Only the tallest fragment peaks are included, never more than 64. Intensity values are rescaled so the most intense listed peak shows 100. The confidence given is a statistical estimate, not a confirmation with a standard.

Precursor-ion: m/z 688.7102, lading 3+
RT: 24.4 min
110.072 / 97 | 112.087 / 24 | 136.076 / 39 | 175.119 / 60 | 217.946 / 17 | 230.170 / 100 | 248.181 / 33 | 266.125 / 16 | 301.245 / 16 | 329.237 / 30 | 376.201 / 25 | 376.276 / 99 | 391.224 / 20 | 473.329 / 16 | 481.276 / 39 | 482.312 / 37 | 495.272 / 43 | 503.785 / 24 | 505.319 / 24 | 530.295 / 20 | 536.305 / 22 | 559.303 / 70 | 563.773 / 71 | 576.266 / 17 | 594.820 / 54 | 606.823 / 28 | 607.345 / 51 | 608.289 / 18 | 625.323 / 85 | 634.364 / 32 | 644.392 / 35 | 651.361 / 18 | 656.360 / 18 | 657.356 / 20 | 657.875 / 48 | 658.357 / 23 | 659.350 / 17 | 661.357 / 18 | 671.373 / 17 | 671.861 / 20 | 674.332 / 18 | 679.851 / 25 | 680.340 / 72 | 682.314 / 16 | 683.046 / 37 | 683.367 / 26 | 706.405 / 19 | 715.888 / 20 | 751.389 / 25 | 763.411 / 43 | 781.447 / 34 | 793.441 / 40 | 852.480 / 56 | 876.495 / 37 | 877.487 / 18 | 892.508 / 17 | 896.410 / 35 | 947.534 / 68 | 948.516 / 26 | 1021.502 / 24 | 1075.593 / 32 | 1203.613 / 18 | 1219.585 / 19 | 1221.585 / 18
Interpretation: (+229.16)-ATLEHAHQALEEEK(+229.16) - secure, 99%
Error: +1.7 ppm | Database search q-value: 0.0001 | Order taken from the database: A1-E4
What each peak is:
110.072 / 97 (H immonium) | 112.087 / 24 (n/a) | 136.076 / 39 (n/a) | 175.119 / 60 (n/a) | 217.946 / 17 (n/a) | 230.170 / 100 (intact tag) | 248.181 / 33 (n/a) | 266.125 / 16 (n/a) | 301.245 / 16 (n/a) | 329.237 / 30 (n/a) | 376.201 / 25 (n/a) | 376.276 / 99 (y1+) | 391.224 / 20 (b5++) | 473.329 / 16 (n/a) | 481.276 / 39 (n/a) | 482.312 / 37 (n/a) | 495.272 / 43 (b7++) | 503.785 / 24 (n/a) | 505.319 / 24 (y2+) | 530.295 / 20 (n/a) | 536.305 / 22 (n/a) | 559.303 / 70 (b8++) | 563.773 / 71 (n/a) | 576.266 / 17 (n/a) | 594.820 / 54 (b9++) | 606.823 / 28 (y8++) | 607.345 / 51 (n/a) | 608.289 / 18 (n/a) | 625.323 / 85 (n/a) | 634.364 / 32 (y3+) | 644.392 / 35 (b4+) | 651.361 / 18 (b10++) | 656.360 / 18 (n/a) | 657.356 / 20 (n/a) | 657.875 / 48 (n/a) | 658.357 / 23 (n/a) | 659.350 / 17 (n/a) | 661.357 / 18 (n/a) | 671.373 / 17 (n/a) | 671.861 / 20 (n/a) | 674.332 / 18 (n/a) | 679.851 / 25 (n/a) | 680.340 / 72 (n/a) | 682.314 / 16 (n/a) | 683.046 / 37 (parent-NH3+++) | 683.367 / 26 (n/a) | 706.405 / 19 (n/a) | 715.888 / 20 (b11++) | 751.389 / 25 (n/a) | 763.411 / 43 (y4+) | 781.447 / 34 (b5+) | 793.441 / 40 (n/a) | 852.480 / 56 (b6+) | 876.495 / 37 (y5+) | 877.487 / 18 (n/a) | 892.508 / 17 (n/a) | 896.410 / 35 (n/a) | 947.534 / 68 (y6+) | 948.516 / 26 (n/a) | 1021.502 / 24 (n/a) | 1075.593 / 32 (y7+) | 1203.613 / 18 (n/a) | 1219.585 / 19 (n/a) | 1221.585 / 18 (n/a)

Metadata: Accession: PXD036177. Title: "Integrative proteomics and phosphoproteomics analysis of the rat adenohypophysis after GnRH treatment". In terms of species, the sample is from Rattus norvegicus. Proteolysis: trypsin. Mass spectrometer Q Exactive HF, fragmentation HCD.